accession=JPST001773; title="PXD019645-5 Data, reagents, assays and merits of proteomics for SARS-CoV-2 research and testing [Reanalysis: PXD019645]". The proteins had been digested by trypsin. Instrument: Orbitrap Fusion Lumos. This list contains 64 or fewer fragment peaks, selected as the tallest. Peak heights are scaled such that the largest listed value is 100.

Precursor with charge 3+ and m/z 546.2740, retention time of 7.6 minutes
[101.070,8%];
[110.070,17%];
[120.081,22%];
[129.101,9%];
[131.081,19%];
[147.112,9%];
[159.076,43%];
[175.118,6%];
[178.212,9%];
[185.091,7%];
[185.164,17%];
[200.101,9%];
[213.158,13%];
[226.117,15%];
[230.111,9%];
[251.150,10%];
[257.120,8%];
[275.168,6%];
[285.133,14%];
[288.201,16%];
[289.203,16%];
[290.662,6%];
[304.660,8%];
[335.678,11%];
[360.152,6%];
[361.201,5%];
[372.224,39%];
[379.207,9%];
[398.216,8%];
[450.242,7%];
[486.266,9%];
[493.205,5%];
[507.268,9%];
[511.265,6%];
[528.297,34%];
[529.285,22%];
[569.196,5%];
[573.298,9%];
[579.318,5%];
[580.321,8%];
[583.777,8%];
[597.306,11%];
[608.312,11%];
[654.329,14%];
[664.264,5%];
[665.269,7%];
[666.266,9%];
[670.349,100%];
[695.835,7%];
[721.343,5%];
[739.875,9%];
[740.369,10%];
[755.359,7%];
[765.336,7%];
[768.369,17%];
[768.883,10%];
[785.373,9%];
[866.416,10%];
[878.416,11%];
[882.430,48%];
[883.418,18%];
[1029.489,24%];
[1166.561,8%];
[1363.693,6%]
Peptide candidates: {"TGAQIHFPDPSNPQK": 0.99}
Elemental formula: C72H109N21O23
Calculated mass: 1635.8005 Da
Precursor mass error: -0.2 ppm
Matched intensity: 64%
Cleavages seen: 13 of 14
Measured neutral mass: 1635.800 Da
Order not fixed by the main ion series: Q4-I5
Fragment assignments:
[101.070,8%] imm(Q);
[110.070,17%] imm(H);
[120.081,22%] imm(F);
[129.101,9%] y1-H2O;
[131.081,19%] a2;
[147.112,9%] y1;
[159.076,43%] b2;
[175.118,6%] unknown;
[178.212,9%] unknown;
[185.091,7%] internal PS;
[185.164,17%] unknown;
[200.101,9%] internal AQ;
[213.158,13%] unknown;
[226.117,15%] internal PQ;
[230.111,9%] b3;
[251.150,10%] internal IH;
[257.120,8%] unknown;
[275.168,6%] y2;
[285.133,14%] internal HF;
[288.201,16%] unknown;
[289.203,16%] unknown;
[290.662,6%] unknown;
[304.660,8%] b6^2;
[335.678,11%] y6^2;
[360.152,6%] internal FPD;
[361.201,5%] unknown;
[372.224,39%] y3;
[379.207,9%] internal QIH;
[398.216,8%] internal IHF;
[450.242,7%] internal AQIH;
[486.266,9%] y4;
[493.205,5%] unknown;
[507.268,9%] unknown;
[511.265,6%] unknown;
[528.297,34%] unknown;
[529.285,22%] unknown;
[569.196,5%] unknown;
[573.298,9%] y5;
[579.318,5%] unknown;
[580.321,8%] a6;
[583.777,8%] y10^2;
[597.306,11%] unknown;
[608.312,11%] b6;
[654.329,14%] unknown;
[664.264,5%] unknown;
[665.269,7%] unknown;
[666.266,9%] unknown;
[670.349,100%] y6;
[695.835,7%] y12-NH3^2;
[721.343,5%] unknown;
[739.875,9%] y13^2;
[740.369,10%] unknown;
[755.359,7%] unknown;
[765.336,7%] unknown;
[768.369,17%] y14^2;
[768.883,10%] unknown;
[785.373,9%] y7;
[866.416,10%] unknown;
[878.416,11%] unknown;
[882.430,48%] y8;
[883.418,18%] unknown;
[1029.489,24%] y9;
[1166.561,8%] y10;
[1363.693,6%] unknown